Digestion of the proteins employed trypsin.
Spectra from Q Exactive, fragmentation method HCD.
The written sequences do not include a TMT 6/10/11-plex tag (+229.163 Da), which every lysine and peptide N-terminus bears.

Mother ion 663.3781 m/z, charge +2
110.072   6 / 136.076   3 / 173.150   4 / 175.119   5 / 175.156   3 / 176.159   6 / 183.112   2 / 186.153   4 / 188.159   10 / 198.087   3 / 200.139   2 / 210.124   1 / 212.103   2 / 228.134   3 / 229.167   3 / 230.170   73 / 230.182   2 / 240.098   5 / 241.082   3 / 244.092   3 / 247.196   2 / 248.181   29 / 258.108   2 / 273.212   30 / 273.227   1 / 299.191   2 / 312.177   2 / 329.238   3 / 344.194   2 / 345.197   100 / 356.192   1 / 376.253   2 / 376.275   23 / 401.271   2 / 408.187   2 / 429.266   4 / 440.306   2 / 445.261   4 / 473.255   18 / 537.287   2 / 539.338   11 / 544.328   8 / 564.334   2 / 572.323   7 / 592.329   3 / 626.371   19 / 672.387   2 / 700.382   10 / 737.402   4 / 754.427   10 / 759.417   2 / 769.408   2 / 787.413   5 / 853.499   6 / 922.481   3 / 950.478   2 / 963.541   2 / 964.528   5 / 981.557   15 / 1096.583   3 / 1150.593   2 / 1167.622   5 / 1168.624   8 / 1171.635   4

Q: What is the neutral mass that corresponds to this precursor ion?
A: The m/z less the proton mass (1.00728), all multiplied by 2, is 1324.742 Da.

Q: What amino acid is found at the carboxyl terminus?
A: Lysine [K].

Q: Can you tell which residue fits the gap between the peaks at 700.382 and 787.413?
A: Gap: 87.031 | Match: serine (S) | Residue mass: 87.032

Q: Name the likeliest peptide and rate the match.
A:
1. N(deam)QVQSYK: confident

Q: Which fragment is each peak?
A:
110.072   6 [unassigned] / 136.076   3 [imm. Y] / 173.150   4 [unassigned] / 175.119   5 [unassigned] / 175.156   3 [unassigned] / 176.159   6 [unassigned] / 183.112   2 [unassigned] / 186.153   4 [unassigned] / 188.159   10 [unassigned] / 198.087   3 [unassigned] / 200.139   2 [QV-CO internal] / 210.124   1 [unassigned] / 212.103   2 [unassigned] / 228.134   3 [QV internal] / 229.167   3 [unassigned] / 230.170   73 [whole tag] / 230.182   2 [unassigned] / 240.098   5 [unassigned] / 241.082   3 [unassigned] / 244.092   3 [unassigned] / 247.196   2 [unassigned] / 248.181   29 [unassigned] / 258.108   2 [unassigned] / 273.212   30 [unassigned] / 273.227   1 [unassigned] / 299.191   2 [unassigned] / 312.177   2 [unassigned] / 329.238   3 [unassigned] / 344.194   2 [unassigned] / 345.197   100 [b1] / 356.192   1 [QVQ internal] / 376.253   2 [unassigned] / 376.275   23 [y1] / 401.271   2 [unassigned] / 408.187   2 [unassigned] / 429.266   4 [unassigned] / 440.306   2 [unassigned] / 445.261   4 [a2] / 473.255   18 [b2] / 537.287   2 [unassigned] / 539.338   11 [y2] / 544.328   8 [a3] / 564.334   2 [unassigned] / 572.323   7 [b3] / 592.329   3 [unassigned] / 626.371   19 [y3] / 672.387   2 [a4] / 700.382   10 [b4] / 737.402   4 [y4-NH3] / 754.427   10 [y4] / 759.417   2 [a5] / 769.408   2 [b5-H2O] / 787.413   5 [b5] / 853.499   6 [y5] / 922.481   3 [a6] / 950.478   2 [b6] / 963.541   2 [y6-H2O] / 964.528   5 [y6-NH3] / 981.557   15 [y6] / 1096.583   3 [unassigned] / 1150.593   2 [unassigned] / 1167.622   5 [unassigned] / 1168.624   8 [unassigned] / 1171.635   4 [unassigned]

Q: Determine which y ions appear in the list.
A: y1, y2, y3, y4, y5 and y6.

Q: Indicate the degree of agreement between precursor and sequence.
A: Error +1.8 ppm vs. calculated m/z 663.3769.

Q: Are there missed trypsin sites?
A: The peptide contains none.